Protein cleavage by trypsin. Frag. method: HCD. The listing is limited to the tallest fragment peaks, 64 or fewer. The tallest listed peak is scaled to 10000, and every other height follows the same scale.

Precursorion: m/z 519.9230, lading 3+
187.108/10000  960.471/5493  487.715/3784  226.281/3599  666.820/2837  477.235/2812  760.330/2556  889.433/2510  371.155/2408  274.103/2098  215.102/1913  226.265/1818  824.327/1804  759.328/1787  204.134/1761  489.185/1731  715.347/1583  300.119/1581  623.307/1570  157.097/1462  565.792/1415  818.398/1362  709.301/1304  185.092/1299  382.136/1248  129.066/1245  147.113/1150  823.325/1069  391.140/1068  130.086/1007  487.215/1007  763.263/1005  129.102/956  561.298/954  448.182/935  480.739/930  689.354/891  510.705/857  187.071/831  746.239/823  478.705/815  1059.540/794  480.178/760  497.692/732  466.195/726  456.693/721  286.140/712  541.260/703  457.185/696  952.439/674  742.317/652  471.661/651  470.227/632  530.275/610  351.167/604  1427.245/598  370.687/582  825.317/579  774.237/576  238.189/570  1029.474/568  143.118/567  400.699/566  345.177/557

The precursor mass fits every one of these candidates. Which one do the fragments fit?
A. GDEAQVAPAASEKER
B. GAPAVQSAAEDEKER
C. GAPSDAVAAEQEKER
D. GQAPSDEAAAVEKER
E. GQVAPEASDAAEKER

C
How many b and y ions does each candidate match? 1 for A, 4 for B, 14 for C, 1 for D and 2 for E.

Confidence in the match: 0.99
Fragment matches: y4 (561.298) | y5 (689.354) | y5(2+) (345.177) | y6 (818.398) | y7 (889.433) | y8 (960.471) | y8(2+) (480.739) | y9 (1059.540) | y9(2+) (530.275) | y10(2+) (565.792) | y11(2+) (623.307) | y12(2+) (666.820) | y13(2+) (715.347) | y13(3+) (477.235) | b2 (129.066) | y6-H2O(2+) (400.699) | internal SDA (274.103) | internal DAV (286.140) | internal PSD (300.119) | internal APSD (371.155) | internal PSDAVA (541.260)